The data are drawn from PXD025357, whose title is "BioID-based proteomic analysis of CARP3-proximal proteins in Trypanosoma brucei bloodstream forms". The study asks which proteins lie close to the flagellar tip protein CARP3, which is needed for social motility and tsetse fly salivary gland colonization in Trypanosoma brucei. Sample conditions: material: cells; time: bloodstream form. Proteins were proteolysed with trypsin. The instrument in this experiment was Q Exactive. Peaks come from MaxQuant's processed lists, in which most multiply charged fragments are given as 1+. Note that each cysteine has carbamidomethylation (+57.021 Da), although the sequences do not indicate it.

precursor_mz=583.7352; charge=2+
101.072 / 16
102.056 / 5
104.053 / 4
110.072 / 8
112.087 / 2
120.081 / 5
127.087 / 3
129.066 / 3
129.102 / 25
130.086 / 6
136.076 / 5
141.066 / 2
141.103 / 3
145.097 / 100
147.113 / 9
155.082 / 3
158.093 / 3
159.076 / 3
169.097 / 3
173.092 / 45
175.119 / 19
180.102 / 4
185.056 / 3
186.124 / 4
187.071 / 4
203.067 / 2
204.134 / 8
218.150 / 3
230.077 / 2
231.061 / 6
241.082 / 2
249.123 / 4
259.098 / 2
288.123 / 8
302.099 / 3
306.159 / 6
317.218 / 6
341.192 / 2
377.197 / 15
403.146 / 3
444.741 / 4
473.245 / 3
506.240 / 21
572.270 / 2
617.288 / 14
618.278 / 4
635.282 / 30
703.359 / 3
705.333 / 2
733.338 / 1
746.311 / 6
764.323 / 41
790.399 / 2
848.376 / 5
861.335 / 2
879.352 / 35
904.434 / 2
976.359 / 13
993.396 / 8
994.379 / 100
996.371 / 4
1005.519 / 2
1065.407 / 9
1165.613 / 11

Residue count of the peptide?
10 residues.

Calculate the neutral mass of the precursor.
1165.456 Da; that is (m/z − 1.00728) times 2.

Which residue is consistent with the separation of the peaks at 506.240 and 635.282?
For a gap of 129.042, the match is glutamate (E), with residue mass 129.043.

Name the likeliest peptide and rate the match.
TAN(deam)DEEEAMR - very high, 99%

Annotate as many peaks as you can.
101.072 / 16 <?>
102.056 / 5 <imm. E>
104.053 / 4 <imm. M>
110.072 / 8 <?>
112.087 / 2 <imm. R-NH3>
120.081 / 5 <?>
127.087 / 3 <?>
129.066 / 3 <?>
129.102 / 25 <?>
130.086 / 6 <?>
136.076 / 5 <?>
141.066 / 2 <?>
141.103 / 3 <?>
145.097 / 100 <a2>
147.113 / 9 <?>
155.082 / 3 <b2-H2O>
158.093 / 3 <y1-NH3>
159.076 / 3 <AN(deam)-CO internal>
169.097 / 3 <?>
173.092 / 45 <b2>
175.119 / 19 <y1>
180.102 / 4 <?>
185.056 / 3 <?>
186.124 / 4 <?>
187.071 / 4 <AN(deam) internal>
203.067 / 2 <N(deam)D-CO internal>
204.134 / 8 <?>
218.150 / 3 <?>
230.077 / 2 <?>
231.061 / 6 <N(deam)D internal>
241.082 / 2 <?>
249.123 / 4 <?>
259.098 / 2 <?>
288.123 / 8 <?>
302.099 / 3 <AN(deam)D internal>
306.159 / 6 <y2>
317.218 / 6 <?>
341.192 / 2 <?>
377.197 / 15 <y3>
403.146 / 3 <b4>
444.741 / 4 <?>
473.245 / 3 <?>
506.240 / 21 <y4>
572.270 / 2 <?>
617.288 / 14 <?>
618.278 / 4 <?>
635.282 / 30 <y5>
703.359 / 3 <?>
705.333 / 2 <?>
733.338 / 1 <?>
746.311 / 6 <y6-H2O>
764.323 / 41 <y6>
790.399 / 2 <?>
848.376 / 5 <?>
861.335 / 2 <y7-H2O>
879.352 / 35 <y7>
904.434 / 2 <?>
976.359 / 13 <y8-H2O>
993.396 / 8 <?>
994.379 / 100 <y8>
996.371 / 4 <?>
1005.519 / 2 <?>
1065.407 / 9 <y9>
1165.613 / 11 <?>